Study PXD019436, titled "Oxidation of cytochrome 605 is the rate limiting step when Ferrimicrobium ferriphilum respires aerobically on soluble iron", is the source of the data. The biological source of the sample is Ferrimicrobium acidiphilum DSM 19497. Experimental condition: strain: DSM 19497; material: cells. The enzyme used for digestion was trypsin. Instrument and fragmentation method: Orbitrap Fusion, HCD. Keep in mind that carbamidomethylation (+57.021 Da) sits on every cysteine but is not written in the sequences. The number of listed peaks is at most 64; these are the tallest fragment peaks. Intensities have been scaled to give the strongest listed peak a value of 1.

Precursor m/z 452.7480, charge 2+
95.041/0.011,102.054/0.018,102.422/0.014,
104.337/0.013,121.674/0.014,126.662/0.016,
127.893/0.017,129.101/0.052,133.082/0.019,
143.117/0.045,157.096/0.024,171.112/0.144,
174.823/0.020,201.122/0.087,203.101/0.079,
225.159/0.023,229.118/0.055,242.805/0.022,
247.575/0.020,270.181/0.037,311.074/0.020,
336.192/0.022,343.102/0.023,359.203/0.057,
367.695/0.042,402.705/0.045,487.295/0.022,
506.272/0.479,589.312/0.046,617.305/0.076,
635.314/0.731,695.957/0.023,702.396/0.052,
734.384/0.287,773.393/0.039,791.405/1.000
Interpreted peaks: {"y2+ +PS": 203.101, "y3+ +R": 359.203, "y4+ +F": 506.272, "y5+ +E": 635.314, "y6+ +V": 734.384, "y6++": 367.695, "y7+ +G": 791.405, "b2+ +LG": 171.112, "b3+ +V": 270.181, "b6+ +EFR": 702.396, "y5-H2O+": 617.305, "y7-H2O+": 773.393, "a2+": 143.117, "internal GV-CO": 129.101, "internal GV": 157.096, "internal VE-CO": 201.122, "internal VE": 229.118, "immonium E": 102.054}
Peptide: LGVEFRPS 0.99
Chemical formula: C41H65N11O12
Explained intensity: 89%
Bond coverage: 6 of 7
Organism: Ferrimicrobium acidiphilum
Termini: one end was not made by the enzyme
Order not shown by the fragments: P7-S8